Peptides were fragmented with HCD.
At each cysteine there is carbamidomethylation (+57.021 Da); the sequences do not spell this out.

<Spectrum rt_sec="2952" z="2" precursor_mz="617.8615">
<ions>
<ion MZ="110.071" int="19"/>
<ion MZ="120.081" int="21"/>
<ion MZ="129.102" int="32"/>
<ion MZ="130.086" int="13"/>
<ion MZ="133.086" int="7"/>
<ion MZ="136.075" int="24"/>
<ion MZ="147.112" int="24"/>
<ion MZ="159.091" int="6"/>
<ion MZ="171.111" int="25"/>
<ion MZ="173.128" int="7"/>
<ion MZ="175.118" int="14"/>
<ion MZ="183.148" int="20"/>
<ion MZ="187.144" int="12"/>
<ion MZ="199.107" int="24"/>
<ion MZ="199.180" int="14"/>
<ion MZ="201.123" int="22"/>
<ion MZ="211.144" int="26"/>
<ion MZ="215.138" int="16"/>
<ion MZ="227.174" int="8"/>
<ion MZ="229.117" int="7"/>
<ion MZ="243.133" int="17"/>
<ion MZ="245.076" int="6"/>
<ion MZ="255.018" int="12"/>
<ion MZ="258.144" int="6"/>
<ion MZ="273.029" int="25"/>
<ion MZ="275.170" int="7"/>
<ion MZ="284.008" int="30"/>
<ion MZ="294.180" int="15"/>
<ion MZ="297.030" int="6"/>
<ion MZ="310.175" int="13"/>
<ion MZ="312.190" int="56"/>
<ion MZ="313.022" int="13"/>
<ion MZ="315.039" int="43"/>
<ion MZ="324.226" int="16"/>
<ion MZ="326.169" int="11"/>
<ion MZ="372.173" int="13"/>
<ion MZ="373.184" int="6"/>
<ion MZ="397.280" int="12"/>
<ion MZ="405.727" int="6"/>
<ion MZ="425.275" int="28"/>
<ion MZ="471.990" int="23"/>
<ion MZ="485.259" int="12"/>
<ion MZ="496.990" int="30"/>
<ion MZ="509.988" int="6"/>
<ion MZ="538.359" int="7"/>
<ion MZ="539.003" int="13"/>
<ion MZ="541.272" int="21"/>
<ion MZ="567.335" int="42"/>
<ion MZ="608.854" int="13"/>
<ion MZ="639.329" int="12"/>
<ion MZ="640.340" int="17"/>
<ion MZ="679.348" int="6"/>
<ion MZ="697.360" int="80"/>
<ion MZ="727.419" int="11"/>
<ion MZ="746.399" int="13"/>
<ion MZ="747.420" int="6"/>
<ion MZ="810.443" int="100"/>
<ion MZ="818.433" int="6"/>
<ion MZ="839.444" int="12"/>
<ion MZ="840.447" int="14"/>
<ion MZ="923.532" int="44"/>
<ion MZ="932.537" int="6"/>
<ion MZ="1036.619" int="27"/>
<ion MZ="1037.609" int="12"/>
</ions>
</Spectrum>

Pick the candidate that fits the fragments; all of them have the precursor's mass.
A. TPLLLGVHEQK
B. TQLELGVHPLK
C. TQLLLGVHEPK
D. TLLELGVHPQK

TPLLLGVHEQK, choice A. The b and y ion matches total 14 for A, 2 for B, 2 for C and 4 for D.

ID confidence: 99%
Marked peaks: 810.44: y7+; 697.36: y6+; 312.19: b3+; 923.53: y8+; 567.34: y10++; 129.10: y1-H2O+; 425.28: b4+; 1036.62: y9+; 211.14: internal PL; 171.11: a2+; 147.11: y1+; 199.11: b2+; 541.27: y4+; 183.15: internal PL-CO; 110.07: Imm-H; 640.34: y5+; 324.23: internal PLL; 294.18: b3-H2O+; 199.18: internal LL-CO; 130.09: y1-NH3+; 608.85: parent-H2O++; 397.28: a4+; 227.17: internal LL; 275.17: y2+; 538.36: b5+; 405.73: y7++; 679.35: y6-H2O+; 258.14: y2-NH3+